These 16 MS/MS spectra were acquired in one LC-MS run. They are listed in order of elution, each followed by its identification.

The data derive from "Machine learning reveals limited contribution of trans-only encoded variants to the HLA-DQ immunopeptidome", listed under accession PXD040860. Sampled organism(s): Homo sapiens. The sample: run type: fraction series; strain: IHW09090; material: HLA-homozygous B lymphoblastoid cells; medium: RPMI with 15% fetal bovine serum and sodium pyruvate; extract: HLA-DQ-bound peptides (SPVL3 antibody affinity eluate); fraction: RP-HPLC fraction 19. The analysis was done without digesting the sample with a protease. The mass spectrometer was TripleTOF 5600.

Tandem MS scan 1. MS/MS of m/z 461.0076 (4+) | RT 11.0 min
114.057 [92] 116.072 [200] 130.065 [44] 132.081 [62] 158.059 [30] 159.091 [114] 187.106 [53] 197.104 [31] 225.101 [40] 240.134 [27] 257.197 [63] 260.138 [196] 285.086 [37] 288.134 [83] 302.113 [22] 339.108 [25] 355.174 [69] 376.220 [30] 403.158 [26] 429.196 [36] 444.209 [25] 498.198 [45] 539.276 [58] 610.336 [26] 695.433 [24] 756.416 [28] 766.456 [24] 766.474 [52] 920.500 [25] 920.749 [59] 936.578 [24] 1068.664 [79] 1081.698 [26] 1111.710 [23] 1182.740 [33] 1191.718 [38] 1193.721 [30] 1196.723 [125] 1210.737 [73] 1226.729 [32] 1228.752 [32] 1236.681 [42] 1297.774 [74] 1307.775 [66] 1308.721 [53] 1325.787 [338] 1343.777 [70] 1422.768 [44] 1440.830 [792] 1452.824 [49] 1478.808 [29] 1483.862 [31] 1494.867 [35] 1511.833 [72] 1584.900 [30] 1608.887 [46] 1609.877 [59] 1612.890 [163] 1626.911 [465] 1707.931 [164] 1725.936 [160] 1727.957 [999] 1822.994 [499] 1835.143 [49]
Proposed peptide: (+42.01)-ATWDEKAVTRRAKVAP
Probability correct: 0.90
Modifications: acetylation on the N-terminus
Precursor mass error: +3.1 ppm
Intensity explained: 62%
Measured neutral mass: 1840.001 Da
Residues the ladder does not order: E5-K6, A7-V14
Peak annotations:
1727.957	y15
1440.830	y13
1626.911	y14
1325.787	y12
116.072	y1
260.138	int. TW-CO
1707.931	b15-H2O
1725.936	b15
159.091	immonium W
114.057	b1
288.134	int. TW
1068.664	y10
1307.775	y12-H2O
1609.877	y14-NH3
187.106	y2
1608.887	y14-H2O
498.198	b4-H2O
444.209	int. DEKA
302.113	int. WD

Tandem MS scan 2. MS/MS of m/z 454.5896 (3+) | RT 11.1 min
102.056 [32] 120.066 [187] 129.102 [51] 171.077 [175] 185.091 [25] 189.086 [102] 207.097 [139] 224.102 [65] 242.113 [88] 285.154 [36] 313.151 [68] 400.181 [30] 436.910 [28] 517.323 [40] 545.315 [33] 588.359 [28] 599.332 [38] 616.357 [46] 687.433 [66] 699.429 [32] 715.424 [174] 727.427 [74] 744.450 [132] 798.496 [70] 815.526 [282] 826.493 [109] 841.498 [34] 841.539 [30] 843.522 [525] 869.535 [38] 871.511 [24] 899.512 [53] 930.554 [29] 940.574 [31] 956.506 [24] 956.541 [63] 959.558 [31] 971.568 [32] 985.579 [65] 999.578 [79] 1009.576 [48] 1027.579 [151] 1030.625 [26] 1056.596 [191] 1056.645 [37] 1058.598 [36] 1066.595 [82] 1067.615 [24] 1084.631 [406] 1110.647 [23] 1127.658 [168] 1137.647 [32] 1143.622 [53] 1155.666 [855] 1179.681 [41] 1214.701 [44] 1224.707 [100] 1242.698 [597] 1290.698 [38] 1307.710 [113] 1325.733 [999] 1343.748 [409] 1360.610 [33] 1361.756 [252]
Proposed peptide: KGLFRAAVPSGAST
Probability correct: 0.90
Modifications: none
Precursor mass error: +0.5 ppm
Intensity explained: 51%
Measured neutral mass: 1360.747 Da
Residues the ladder does not order: K1-A7, S10-G11
Peak annotations:
1155.666	b12
1242.698	b13
843.522	b8
1084.631	b11
815.526	a8
1361.756	precursor
120.066	y1
207.097	y2
744.450	b7
826.493	b8-NH3
189.086	y2-H2O
242.113	int. PSG
727.427	b7-NH3
313.151	int. PSGA
224.102	int. PSG-H2O
1214.701	a13
102.056	y1-H2O
1137.647	b12-H2O
940.574	b9
400.181	int. PSGAS
185.091	int. PS

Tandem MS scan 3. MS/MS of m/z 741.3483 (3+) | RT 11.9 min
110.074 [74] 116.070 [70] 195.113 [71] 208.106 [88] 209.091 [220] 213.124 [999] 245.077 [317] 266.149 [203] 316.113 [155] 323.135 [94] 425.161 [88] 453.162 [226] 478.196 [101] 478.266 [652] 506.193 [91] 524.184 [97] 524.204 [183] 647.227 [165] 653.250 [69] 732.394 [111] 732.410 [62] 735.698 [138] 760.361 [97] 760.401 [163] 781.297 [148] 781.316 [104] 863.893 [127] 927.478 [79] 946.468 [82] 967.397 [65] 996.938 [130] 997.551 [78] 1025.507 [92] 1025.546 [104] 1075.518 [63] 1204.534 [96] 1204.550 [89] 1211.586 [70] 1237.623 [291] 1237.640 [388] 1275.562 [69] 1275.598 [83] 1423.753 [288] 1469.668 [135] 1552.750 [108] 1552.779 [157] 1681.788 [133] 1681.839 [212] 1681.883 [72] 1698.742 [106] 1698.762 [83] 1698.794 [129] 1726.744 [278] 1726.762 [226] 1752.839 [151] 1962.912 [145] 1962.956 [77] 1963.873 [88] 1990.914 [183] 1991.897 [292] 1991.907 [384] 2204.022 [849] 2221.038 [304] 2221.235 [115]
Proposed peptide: QPDEAEEWPGRPQSHPPAPP
Probability correct: 0.90
Modifications: none
Precursor mass error: +1.9 ppm
Intensity explained: 47%
Measured neutral mass: 2221.023 Da
Residues the ladder does not order: Q1-E4, E7-W8, P9-R11, P12-H15, P16-A18
Peak annotations:
213.124	y2
478.266	y5
1237.640	y12
245.077	int. DE
1991.897	b18-H2O
453.162	b4-NH3
1726.762	b15-H2O
209.091	b2-NH3
266.149	y3-H2O
524.204	b5-NH3
1552.779	y14
316.113	int. DEA
1752.839	y16
781.297	b7-H2O
1681.788	y15
996.938	b18-NH3(2+)
863.893	b15-H2O(2+)
323.135	b3-H2O
208.106	b2-H2O
927.478	y9
110.074	immonium H
195.113	y2-H2O
116.070	y1
653.250	b6-NH3
967.397	b8-H2O

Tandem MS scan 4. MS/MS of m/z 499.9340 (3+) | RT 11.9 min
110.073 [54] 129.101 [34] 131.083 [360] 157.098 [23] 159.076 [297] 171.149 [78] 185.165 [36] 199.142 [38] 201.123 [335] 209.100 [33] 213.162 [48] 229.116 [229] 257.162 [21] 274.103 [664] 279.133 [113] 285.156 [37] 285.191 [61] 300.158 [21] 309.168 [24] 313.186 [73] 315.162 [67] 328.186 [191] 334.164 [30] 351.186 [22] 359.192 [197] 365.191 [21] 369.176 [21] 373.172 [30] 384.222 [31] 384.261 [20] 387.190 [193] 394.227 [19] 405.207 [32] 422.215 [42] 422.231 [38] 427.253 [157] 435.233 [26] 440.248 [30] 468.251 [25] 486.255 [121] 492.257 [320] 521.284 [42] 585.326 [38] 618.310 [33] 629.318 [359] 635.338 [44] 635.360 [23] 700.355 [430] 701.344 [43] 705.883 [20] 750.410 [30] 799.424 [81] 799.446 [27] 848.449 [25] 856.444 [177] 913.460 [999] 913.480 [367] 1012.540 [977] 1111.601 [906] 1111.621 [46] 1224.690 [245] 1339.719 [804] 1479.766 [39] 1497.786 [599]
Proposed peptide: SADIVVGGVAHGRPY
Probability correct: 0.99
Modifications: none
Precursor mass error: +4.4 ppm
Intensity explained: 83%
Measured neutral mass: 1496.780 Da
Residues the ladder does not order: P14-Y15
Peak annotations:
913.460	y9
1012.540	y10
1111.601	y11
1339.719	y13
274.103	b3
1497.786	precursor
700.355	y6
131.083	a2
629.318	y5
492.257	y4
159.076	b2
1224.690	y12
359.192	a4
387.190	b4
328.186	int. DIV
856.444	y8
427.253	int. DIVV
486.255	b5
279.133	y2
799.424	y7
313.186	int. VVGG
315.162	y5(2+)
110.073	immonium H
213.162	int. IV
585.326	b6
285.156	int. GGVA
185.165	int. IV-CO
129.101	int. VG-CO
435.233	y3
468.251	b5-H2O
157.098	int. VG
365.191	int. GVAH
300.158	int. ADI
369.176	b4-H2O
705.883	y14(2+)

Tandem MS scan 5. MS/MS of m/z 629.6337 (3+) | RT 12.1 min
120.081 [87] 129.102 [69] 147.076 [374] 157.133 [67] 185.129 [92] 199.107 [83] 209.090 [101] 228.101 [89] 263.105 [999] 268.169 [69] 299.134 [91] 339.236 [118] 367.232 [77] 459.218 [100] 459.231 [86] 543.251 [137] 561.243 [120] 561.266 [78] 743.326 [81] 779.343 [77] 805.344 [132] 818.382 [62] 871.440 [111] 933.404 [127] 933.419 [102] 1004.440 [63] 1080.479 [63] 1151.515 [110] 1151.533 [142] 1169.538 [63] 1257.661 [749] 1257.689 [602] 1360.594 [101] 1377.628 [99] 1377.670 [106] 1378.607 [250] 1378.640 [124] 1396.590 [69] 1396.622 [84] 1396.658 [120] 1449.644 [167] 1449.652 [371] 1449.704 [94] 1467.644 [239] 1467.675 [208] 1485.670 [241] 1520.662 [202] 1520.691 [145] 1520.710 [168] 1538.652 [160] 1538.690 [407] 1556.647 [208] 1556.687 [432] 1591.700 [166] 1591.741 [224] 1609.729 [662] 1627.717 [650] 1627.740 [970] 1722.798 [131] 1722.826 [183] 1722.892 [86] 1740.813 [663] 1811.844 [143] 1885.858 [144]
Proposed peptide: EPGGTHKEDFASGTAAALAG
Probability correct: 0.90
Modifications: none
Precursor mass error: -0.7 ppm
Intensity explained: 39%
Measured neutral mass: 1885.879 Da
Residues the ladder does not order: E1-A11, S12-A15
Peak annotations:
1627.740	b17
1740.813	b18
1609.729	b17-H2O
1556.687	b16
1538.690	b16-H2O
147.076	y2
1485.670	b15
1467.644	b15-H2O
1811.844	b19
1722.798	b18-H2O
933.404	b9-H2O
561.243	b6-H2O
1151.515	b11-H2O
209.090	b2-H2O
120.081	immonium F
1396.622	b14-H2O
199.107	a2
743.326	b15(2+)
1169.538	b11
1080.479	b10-H2O
818.382	b8-H2O

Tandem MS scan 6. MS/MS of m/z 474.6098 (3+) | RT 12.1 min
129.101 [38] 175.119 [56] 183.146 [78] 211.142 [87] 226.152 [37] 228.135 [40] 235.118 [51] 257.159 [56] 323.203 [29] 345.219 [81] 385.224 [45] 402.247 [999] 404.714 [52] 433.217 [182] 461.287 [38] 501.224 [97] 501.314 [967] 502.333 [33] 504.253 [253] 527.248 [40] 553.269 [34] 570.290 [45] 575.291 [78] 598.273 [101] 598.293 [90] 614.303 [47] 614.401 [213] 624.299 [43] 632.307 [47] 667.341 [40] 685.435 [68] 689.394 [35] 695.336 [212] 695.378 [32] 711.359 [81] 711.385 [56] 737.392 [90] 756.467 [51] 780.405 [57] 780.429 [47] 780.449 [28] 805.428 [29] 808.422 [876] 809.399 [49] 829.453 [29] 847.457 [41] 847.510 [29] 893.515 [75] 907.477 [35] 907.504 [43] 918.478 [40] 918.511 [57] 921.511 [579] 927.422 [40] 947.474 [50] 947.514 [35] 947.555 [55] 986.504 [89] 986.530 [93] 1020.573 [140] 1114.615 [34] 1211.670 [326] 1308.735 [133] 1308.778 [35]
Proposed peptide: LPPKDDAAIVGAVR
Probability correct: 0.99
Modifications: none
Precursor mass error: +2.6 ppm
Intensity explained: 69%
Measured neutral mass: 1420.808 Da
Residues the ladder does not order: A12-V13
Peak annotations:
402.247	y4
501.314	y5
808.422	b8
921.511	b9
1211.670	y12
614.401	y6
1020.573	b10
1308.735	y13
986.530	y10
737.392	b7
211.142	b2
345.219	y3
183.146	a2
893.515	a9
685.435	y7
175.119	y1
257.159	y2-NH3
404.714	b8(2+)
756.467	y8
780.429	a8
385.224	y4-NH3
624.299	int. PPKDDA
228.135	int. VGA
527.248	int. PKDDA
1114.615	y11

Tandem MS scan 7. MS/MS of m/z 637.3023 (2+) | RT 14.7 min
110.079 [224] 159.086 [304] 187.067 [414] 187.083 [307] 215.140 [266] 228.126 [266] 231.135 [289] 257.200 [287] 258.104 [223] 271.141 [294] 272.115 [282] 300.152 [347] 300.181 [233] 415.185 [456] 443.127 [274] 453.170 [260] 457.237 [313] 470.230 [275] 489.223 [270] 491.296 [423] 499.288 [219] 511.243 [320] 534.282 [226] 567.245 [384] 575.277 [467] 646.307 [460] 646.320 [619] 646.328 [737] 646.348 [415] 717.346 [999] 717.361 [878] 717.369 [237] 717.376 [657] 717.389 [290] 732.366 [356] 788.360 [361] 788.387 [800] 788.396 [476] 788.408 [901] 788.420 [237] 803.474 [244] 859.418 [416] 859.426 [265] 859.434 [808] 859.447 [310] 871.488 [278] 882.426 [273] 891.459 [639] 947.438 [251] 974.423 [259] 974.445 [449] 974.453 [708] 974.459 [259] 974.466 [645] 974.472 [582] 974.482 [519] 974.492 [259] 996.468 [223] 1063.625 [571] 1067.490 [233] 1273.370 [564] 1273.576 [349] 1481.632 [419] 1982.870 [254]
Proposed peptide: DALDAAAAEAEAR
Probability correct: 0.99
Modifications: none
Precursor mass error: -3.6 ppm
Intensity explained: 18%
Measured neutral mass: 1272.590 Da
Residues the ladder does not order: D1-L3, E9-R13
Peak annotations:
717.346	y7
788.387	y8
974.453	y10
646.320	y6
575.277	y5
415.185	b4
300.152	b3
859.426	y9

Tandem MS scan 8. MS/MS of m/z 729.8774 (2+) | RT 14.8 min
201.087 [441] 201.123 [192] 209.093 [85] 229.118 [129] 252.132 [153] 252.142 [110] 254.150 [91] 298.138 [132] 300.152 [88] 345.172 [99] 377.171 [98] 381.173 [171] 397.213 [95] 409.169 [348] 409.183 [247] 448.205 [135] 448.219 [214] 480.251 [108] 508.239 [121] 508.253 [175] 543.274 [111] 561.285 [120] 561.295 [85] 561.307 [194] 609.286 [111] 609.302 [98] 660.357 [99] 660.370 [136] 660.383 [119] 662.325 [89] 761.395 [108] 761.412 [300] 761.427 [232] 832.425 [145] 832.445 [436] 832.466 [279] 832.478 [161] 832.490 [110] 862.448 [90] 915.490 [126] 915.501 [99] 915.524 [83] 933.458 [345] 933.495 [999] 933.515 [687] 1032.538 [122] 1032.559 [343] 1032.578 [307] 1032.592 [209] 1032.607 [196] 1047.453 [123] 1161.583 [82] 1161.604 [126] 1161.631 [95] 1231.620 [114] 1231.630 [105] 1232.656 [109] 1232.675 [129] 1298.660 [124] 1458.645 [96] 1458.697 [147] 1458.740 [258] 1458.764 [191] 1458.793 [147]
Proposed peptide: EPAEVTATVLASRD
Probability correct: 0.99
Modifications: none
Precursor mass error: +2.8 ppm
Intensity explained: 35%
Measured neutral mass: 1457.740 Da
Residues the ladder does not order: E1-P2, S12-D14
Peak annotations:
933.495	y9
832.445	y8
409.169	b4-H2O
1032.559	y10
761.412	y7
1458.740	precursor
448.219	y4
660.370	y6
298.138	b3
1161.604	y11
915.490	y9-H2O
508.239	b5-H2O
609.286	b6-H2O
1232.656	y12
377.171	y3
300.152	int. AEV
561.295	y5
209.093	b2-H2O

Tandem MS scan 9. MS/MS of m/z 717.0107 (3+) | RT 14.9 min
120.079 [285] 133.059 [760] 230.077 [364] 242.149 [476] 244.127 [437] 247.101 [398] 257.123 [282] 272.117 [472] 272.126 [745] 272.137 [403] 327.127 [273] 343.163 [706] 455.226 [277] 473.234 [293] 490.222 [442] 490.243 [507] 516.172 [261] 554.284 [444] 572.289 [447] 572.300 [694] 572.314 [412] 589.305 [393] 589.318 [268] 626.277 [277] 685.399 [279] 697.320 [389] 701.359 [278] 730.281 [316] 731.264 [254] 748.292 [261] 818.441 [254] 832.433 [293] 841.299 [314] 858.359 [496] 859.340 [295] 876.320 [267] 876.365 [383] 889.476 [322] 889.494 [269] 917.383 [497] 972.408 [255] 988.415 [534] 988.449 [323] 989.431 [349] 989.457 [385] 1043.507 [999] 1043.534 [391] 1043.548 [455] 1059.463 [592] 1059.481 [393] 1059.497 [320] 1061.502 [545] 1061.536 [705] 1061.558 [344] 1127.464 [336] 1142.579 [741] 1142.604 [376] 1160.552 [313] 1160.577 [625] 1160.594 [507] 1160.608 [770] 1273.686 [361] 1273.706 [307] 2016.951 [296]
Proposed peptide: GDVAFVKDQTVIQNTDGNNN
Probability correct: 0.99
Modifications: none
Precursor mass error: +0.9 ppm
Intensity explained: 44%
Measured neutral mass: 2148.010 Da
Residues the ladder does not order: G1-V3, K7-D8, Q9-T10, N14-N18
Peak annotations:
1043.507	b10-H2O
133.059	y1
272.126	b3
1142.579	b11-H2O
343.163	b4
1061.536	b10
1160.594	b11
242.149	int. IQ
572.289	b11-NH3(2+)
490.222	b5
244.127	a3
247.101	y2
589.305	b6
230.077	y2-NH3
1273.686	b12
989.431	y9
730.281	y7-H2O
2016.951	b19
473.234	int. KDQT
832.433	b8
120.079	immonium F
701.359	b13(2+)
748.292	y7
516.172	y5-NH3
972.408	y9-NH3
731.264	y7-NH3

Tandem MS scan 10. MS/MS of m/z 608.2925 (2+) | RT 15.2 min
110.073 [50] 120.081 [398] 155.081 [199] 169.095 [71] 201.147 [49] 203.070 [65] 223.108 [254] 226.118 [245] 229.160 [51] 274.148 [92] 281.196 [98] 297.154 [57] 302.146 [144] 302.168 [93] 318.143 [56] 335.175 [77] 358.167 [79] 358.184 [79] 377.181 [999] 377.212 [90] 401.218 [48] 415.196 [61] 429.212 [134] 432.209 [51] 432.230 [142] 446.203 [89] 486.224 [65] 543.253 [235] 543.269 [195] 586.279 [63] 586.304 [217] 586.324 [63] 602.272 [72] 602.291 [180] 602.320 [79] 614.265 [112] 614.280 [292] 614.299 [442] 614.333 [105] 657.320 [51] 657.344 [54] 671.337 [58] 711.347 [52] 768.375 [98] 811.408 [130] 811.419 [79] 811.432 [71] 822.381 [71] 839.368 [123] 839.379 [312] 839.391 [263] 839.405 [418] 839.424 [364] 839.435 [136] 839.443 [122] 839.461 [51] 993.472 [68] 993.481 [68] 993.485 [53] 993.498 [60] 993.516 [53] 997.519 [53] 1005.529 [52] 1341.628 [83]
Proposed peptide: APPYGQPQPGFG
Probability correct: 0.99
Modifications: none
Precursor mass error: -1.3 ppm
Intensity explained: 42%
Measured neutral mass: 1214.570 Da
Residues the ladder does not order: A1-P2, P3-Y4, G5-Q6, P9-G10, F11-G12
Peak annotations:
377.181	y4
614.299	b6
839.405	b8
120.081	immonium F
223.108	y2
543.253	int. PPYGQ
602.291	y6
429.212	b4
811.408	a8
446.203	int. PYGQ
822.381	b8-NH3
169.095	b2
993.481	b10
415.196	int. PPYG
318.143	int. PYG
711.347	b7
401.218	a4

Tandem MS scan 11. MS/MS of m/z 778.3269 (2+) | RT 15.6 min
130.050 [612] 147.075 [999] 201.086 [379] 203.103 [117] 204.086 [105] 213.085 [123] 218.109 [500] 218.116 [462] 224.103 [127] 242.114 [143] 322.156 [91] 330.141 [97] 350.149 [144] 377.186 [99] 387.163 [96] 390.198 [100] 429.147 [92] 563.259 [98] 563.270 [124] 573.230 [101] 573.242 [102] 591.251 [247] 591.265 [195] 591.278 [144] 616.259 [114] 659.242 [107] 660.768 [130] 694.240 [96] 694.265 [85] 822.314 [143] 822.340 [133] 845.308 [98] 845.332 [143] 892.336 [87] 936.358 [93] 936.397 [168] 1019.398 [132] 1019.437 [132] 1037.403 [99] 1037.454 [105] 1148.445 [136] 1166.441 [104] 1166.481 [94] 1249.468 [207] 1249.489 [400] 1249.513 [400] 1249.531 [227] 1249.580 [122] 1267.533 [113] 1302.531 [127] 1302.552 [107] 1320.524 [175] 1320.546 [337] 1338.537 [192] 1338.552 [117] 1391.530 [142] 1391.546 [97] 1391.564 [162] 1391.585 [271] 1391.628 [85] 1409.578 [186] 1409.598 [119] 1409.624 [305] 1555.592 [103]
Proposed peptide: GPSYWCQNTETAAQ
Probability correct: 0.99
Modifications: none
Precursor mass error: -1.1 ppm
Intensity explained: 47%
Measured neutral mass: 1554.639 Da
Residues the ladder does not order: G1-S3, Y4-W5, T11-A12
Peak annotations:
147.075	y1
130.050	y1-NH3
218.116	y2
1249.489	b11-H2O
201.086	y2-NH3
591.251	b5
1338.537	b12
1409.578	b13
1320.524	b12-H2O
1391.564	b13-H2O
350.149	int. YW
242.114	b3
822.314	b7
1148.445	b10-H2O
1019.398	b9-H2O
224.103	b3-H2O
1166.441	b10
573.242	b5-H2O
390.198	y4
1037.403	b9
563.259	a5
387.163	b4-H2O
936.358	b8
694.265	b6

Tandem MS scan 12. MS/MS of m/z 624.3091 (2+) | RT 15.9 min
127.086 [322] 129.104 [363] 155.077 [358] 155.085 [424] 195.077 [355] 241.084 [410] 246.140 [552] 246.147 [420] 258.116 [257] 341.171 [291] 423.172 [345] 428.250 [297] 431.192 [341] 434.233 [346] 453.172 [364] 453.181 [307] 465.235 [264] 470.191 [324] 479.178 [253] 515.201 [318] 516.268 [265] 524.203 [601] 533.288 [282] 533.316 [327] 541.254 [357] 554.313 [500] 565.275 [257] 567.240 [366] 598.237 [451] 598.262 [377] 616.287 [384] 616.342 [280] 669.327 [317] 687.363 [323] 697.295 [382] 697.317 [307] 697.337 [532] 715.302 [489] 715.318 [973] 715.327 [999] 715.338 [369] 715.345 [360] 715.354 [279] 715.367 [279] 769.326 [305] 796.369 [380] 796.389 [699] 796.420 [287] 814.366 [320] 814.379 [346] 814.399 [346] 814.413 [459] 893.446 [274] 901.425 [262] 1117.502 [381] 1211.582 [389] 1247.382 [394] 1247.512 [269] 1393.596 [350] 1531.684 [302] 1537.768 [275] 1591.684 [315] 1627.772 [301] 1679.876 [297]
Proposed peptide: QEETAGVVSTNL
Probability correct: 0.90
Modifications: none
Precursor mass error: -0.4 ppm
Intensity explained: 21%
Measured neutral mass: 1246.604 Da
Residues the ladder does not order: Q1-V7, N11-L12
Peak annotations:
715.327	b7
796.389	b8-H2O
598.237	b6-H2O
246.147	y2
241.084	b2-NH3
434.233	y4
814.399	b8
470.191	b4-H2O
697.317	b7-H2O
533.288	y5
516.268	y5-NH3
901.425	b9

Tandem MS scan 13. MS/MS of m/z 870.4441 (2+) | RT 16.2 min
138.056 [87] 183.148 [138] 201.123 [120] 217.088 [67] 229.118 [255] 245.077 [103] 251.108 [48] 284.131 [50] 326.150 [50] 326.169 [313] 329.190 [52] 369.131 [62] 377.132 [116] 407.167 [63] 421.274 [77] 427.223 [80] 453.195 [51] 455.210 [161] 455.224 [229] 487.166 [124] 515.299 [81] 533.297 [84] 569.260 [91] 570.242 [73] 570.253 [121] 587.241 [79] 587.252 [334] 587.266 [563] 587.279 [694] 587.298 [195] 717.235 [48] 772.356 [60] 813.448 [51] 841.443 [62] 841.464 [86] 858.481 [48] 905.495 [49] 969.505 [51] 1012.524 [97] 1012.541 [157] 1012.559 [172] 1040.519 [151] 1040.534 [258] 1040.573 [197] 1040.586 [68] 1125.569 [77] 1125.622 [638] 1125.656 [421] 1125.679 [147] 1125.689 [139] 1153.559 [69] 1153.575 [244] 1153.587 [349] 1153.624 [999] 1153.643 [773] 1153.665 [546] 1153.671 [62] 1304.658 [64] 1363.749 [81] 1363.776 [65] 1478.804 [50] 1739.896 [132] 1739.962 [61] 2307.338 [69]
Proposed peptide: VEVVEERQAIPLDEN
Probability correct: 0.99
Modifications: none
Precursor mass error: -0.1 ppm
Intensity explained: 36%
Measured neutral mass: 1738.874 Da
Residues the ladder does not order: V1-E2, V3-R7, P11-L12, E14-N15
Peak annotations:
1153.624	b10
1125.622	a10
587.266	y5
326.169	int. PLD
1040.534	b9
229.118	b2
1012.541	a9
201.123	a2
377.132	y3
245.077	y2-NH3
569.260	y5-H2O
1363.749	b12
570.242	y5-NH3
841.443	b7
969.505	b8
813.448	a7
1478.804	b13

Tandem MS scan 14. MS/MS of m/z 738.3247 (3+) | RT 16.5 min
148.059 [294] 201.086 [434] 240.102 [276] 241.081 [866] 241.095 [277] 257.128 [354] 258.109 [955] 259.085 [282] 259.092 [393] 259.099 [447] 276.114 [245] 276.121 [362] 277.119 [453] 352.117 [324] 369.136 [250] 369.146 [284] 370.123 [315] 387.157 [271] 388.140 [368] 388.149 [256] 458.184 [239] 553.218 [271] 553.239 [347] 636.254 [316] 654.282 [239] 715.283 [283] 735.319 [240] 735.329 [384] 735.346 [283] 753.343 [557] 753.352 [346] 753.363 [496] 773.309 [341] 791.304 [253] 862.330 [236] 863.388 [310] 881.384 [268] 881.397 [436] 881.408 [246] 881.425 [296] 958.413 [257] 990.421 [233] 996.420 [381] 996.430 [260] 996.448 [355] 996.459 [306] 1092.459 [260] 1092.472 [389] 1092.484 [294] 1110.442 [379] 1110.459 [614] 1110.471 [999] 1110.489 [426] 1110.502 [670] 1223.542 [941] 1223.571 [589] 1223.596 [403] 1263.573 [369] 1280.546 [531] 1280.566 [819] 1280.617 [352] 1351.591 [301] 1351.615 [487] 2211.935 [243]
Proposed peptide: GPGPEDTVQDNLGAAGAEEEQE
Probability correct: 0.99
Modifications: none
Precursor mass error: +5.4 ppm
Intensity explained: 42%
Measured neutral mass: 2211.952 Da
Residues the ladder does not order: G1-D6, G16-E20
Peak annotations:
1110.471	b11
258.109	y2-H2O
1223.542	b12
1280.566	b13
753.343	b8
1351.615	b14
881.397	b9
201.086	int. AE
259.092	y2-NH3
735.329	b8-H2O
1263.573	b13-NH3
388.140	y3-NH3
276.121	y2
773.309	y7-H2O
636.254	b7-H2O
863.388	b9-H2O
148.059	y1
387.157	y3-H2O
553.218	b6
1092.459	b11-H2O
996.430	b10
791.304	y7
654.282	b7
862.330	y8

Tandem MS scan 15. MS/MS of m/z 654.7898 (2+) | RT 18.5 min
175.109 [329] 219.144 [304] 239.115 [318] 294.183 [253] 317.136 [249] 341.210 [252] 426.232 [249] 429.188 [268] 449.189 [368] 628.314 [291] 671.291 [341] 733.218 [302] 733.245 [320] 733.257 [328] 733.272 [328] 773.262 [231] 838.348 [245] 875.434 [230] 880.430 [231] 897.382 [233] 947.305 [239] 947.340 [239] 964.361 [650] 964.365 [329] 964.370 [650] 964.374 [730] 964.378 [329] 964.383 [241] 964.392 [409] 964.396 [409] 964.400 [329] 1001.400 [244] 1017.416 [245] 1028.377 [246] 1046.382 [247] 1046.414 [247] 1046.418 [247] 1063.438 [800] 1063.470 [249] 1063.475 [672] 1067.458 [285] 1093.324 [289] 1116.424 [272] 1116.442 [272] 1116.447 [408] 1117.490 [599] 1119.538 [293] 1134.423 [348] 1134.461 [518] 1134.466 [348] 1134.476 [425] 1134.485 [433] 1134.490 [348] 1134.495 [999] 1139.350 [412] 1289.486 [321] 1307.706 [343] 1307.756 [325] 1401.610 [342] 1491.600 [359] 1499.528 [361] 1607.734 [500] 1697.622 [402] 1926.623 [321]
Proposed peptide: DADNNGYVDVAVG
Probability correct: 0.90
Modifications: none
Precursor mass error: +1.6 ppm
Intensity explained: 14%
Measured neutral mass: 1307.565 Da
Residues the ladder does not order: D1-D9, V12-G13
Peak annotations:
1063.438	b10
1116.447	b11-H2O
1134.466	b11
175.109	y2
964.365	b9
733.245	b7-NH3
1046.414	b10-NH3
947.340	b9-NH3
875.434	y9-H2O

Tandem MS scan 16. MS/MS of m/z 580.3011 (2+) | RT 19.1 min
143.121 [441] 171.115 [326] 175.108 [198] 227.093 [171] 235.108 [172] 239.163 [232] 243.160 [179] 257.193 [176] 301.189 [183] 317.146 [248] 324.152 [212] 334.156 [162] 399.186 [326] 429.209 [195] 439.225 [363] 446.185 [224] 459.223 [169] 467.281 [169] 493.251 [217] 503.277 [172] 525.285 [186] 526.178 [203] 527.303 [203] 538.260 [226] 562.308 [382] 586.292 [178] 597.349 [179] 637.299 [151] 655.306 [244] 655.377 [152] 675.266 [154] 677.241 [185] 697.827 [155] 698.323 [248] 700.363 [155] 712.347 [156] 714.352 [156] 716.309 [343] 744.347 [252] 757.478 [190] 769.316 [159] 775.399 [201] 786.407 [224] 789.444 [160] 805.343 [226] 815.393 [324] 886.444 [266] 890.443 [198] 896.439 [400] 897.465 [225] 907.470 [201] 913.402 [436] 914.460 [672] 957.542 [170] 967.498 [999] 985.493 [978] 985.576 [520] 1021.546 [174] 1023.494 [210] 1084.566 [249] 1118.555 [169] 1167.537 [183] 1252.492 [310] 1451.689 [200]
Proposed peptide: GIVDGSGSIGAAVG
Probability correct: 0.99
Modifications: none
Precursor mass error: -0.4 ppm
Intensity explained: 29%
Measured neutral mass: 1158.588 Da
Residues the ladder does not order: G1-I2, V3-D4, G5-G7, S8-I9, G10-A11
Peak annotations:
967.498	b12-H2O
985.493	b12
914.460	b11
896.439	b11-H2O
171.115	b2
1084.566	b13
655.306	b8-H2O
786.407	b9
775.399	y10
175.108	y2
586.292	b7
700.363	y9-H2O